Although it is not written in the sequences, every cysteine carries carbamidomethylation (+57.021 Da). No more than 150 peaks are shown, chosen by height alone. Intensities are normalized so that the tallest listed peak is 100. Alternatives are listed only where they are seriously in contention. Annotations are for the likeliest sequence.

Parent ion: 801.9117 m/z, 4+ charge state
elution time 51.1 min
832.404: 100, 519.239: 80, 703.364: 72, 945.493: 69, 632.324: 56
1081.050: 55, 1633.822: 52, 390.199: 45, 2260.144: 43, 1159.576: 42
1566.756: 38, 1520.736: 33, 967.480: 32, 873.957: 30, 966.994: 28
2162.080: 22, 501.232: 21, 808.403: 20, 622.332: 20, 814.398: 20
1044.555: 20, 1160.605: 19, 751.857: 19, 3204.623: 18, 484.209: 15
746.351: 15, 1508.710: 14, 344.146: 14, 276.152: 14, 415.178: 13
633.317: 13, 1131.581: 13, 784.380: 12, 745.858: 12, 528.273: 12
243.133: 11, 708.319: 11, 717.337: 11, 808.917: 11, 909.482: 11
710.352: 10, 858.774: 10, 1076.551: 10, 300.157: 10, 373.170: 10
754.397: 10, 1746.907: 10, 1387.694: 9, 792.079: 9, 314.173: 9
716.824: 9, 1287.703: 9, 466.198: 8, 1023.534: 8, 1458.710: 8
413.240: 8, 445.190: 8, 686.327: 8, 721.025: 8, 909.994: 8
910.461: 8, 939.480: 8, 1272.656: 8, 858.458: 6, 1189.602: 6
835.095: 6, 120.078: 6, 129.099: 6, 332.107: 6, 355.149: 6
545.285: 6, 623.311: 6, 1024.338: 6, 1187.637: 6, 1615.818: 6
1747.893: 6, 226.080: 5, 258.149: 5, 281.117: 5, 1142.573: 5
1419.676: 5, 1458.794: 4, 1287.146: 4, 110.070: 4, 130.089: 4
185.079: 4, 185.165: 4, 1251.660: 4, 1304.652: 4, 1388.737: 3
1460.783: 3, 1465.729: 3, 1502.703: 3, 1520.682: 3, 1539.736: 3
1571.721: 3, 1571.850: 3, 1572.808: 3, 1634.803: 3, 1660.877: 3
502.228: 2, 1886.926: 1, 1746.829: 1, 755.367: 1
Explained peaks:
832.404	y7
519.239	y4
703.364	y6
945.493	y8
632.324	y5
1081.050	b20^2+
1633.822	b15
390.199	y3
2260.144	b21
1159.576	y10
1520.736	b14
873.957	b16^2+
966.994	b18^2+
501.232	y4-H2O
808.403	b15-H2O^2+
622.332	b5
814.398	y7-H2O
1044.555	y9
751.857	b14-H2O^2+
3204.623	precursor
344.146	int(LDD)
276.152	y2
243.133	int(IE)
808.917	b15-NH3^2+
909.482	b17^2+
710.352	b13^2+
1076.551	b10
300.157	int(LAD)
373.170	y3-NH3
1746.907	b16
1387.694	y12
314.173	int(IEA)
1023.534	b19^2+
1458.710	y13
413.240	int(ILAD)
445.190	int(LDDT)
686.327	y6-NH3
721.025	b20^3+
1272.656	y11
858.458	b24^3+
120.078	b2-H2O^2+
332.107	int(DDT)
545.285	b15^3+
1615.818	b15-H2O
258.149	y2-H2O
1142.573	y10-NH3
1419.676	b13
1287.146	b24^2+
110.070	Imm-H
1251.660	b23^2+
1304.652	b12
1465.729	y27-H2O^2+
1502.703	b14-H2O
1571.850	y14
Interpretation: KQEVHSNGPVLDDTILADLDVIEAIENEK
Estimated probability: 99%
Molecular formula: C138H226N36O51 | Theoretical neutral mass: 3203.6198 Da | Precursor mass error: -0.6 ppm | Matched intensity: 72% | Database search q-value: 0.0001 | Neutral mass: 3203.618 Da | Residues whose order the peaks leave open: K1-H5, S6-V10, L11-D12, E28-K29

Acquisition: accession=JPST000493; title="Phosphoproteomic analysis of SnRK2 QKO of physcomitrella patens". The study looks for phosphoproteins that act downstream of SnRK2 protein kinases in abscisic acid (ABA) signalling in the moss Physcomitrella patens. Phosphoproteomes of a SnRK2 quadruple knockout mutant were measured by label-free LC-MS/MS, presumably alongside wild type. Experimental condition: organism: Physcomitrella patens. The protease used was trypsin. The mass spectrometer used for acquisition was TripleTOF 5600.